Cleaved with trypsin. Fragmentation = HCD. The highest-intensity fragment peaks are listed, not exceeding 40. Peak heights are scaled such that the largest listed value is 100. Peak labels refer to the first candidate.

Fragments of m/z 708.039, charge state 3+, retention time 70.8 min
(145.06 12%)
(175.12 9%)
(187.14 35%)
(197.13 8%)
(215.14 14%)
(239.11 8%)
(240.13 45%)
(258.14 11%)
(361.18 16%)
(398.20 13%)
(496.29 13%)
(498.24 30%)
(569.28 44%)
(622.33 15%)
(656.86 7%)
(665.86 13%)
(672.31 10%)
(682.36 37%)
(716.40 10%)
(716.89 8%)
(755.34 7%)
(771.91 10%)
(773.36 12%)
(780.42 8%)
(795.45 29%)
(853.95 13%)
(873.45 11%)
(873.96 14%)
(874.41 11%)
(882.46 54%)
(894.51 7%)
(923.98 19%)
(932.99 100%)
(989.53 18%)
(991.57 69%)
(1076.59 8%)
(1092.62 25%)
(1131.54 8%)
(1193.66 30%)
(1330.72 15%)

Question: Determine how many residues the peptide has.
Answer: 19 residues long.

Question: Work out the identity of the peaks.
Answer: y(1) +R at 175.12 | y(3) +GE at 361.18 | y(4) +H at 498.24 | y(5) +A at 569.28 | y(6) +L at 682.36 | y(7) +L at 795.45 | y(8) +V at 894.51 | y(9) +P at 991.57 | y(9)++ at 496.29 | y(10) +T at 1092.62 | y(11) +T at 1193.66 | y(12) +H at 1330.72 | y(12)++ at 665.86 | y(14)++ +QT at 780.42 | y(15)++ +F at 853.95 | y(16)++ +G at 882.46 | y(17)++ +T at 932.99 | y(17)+++ at 622.33 | y(18)++ +I at 989.53 | b(1) +(+43.01)-T at 145.06 | b(2) +I at 258.14 | b(10) at 1131.54 | y(12)-H2O++ at 656.86 | y(14)-NH3++ at 771.91 | y(16)-H2O++ at 873.45 | y(17)-H2O++ at 923.98 | b(2)-H2O at 240.13 | b(4)-H2O at 398.20 | int. IT-CO at 187.14 | int. PV at 197.13 | int. IT at 215.14 | int. TH at 239.11 | y(16)-H2O++ iso1 at 873.96

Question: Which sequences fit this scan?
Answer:
#1 (+43.01)-TITGFQTHTTPVLLAHGER, near certain